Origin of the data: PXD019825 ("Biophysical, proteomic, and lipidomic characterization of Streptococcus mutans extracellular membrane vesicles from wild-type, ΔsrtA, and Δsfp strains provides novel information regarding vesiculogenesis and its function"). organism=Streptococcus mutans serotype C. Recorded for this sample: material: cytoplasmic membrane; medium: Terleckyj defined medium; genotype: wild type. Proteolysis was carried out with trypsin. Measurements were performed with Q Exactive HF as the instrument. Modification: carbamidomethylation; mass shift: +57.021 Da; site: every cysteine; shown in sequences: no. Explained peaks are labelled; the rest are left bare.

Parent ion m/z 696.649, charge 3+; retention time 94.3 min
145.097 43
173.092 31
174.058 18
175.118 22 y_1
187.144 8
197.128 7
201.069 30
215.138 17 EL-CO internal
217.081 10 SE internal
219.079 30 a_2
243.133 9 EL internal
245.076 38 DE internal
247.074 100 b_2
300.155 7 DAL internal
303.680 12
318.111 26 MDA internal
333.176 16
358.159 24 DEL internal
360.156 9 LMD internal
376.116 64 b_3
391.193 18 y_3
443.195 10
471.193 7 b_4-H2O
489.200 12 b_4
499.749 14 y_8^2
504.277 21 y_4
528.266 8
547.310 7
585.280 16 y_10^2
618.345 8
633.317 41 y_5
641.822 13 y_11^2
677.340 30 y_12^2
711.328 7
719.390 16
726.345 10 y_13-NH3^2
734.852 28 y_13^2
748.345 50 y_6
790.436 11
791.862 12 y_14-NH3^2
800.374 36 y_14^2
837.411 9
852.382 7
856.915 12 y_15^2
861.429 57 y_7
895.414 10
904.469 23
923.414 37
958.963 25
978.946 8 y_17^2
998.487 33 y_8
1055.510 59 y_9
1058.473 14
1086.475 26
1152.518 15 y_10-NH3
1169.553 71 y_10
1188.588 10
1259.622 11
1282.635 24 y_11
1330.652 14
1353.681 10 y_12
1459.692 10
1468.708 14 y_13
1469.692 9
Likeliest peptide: MDELMDALNGHLDEISER
Estimated probability: 0.99
Close rivals: none in contention
Mods: none | Share of listed intensity explained: 69% | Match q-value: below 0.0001 | Stretches of unproven order: S16-E17